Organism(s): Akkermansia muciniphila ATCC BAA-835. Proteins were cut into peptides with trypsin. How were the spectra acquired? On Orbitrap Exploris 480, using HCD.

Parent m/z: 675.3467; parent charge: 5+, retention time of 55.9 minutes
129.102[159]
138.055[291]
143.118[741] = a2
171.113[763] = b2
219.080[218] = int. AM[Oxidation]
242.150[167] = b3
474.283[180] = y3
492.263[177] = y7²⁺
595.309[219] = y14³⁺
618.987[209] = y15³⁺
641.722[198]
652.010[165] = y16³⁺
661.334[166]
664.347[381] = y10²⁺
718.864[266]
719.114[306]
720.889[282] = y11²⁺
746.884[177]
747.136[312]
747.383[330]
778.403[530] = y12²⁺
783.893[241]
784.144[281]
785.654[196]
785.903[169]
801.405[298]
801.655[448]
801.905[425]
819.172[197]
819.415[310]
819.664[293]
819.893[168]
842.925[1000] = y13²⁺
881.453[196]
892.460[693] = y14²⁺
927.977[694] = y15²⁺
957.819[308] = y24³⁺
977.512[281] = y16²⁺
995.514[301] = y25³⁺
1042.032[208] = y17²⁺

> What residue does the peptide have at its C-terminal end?
Arginine, R.

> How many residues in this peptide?
Length: 29 residues.

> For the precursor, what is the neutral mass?
3371.697 Da; that is (m/z − 1.00728) times 5.

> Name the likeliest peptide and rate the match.
VAAM[Oxidation]LTELCKDVEVAVEDISKETRHDLWR (confidence 99%)

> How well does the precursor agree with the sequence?
The theoretical value, m/z 675.3443, yields a relative error of +3.5 ppm.

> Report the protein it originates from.
Transcriptional regulator, MarR family with acetyltransferase activity (Amuc_0834, B2UQD2), residues 107 to 135.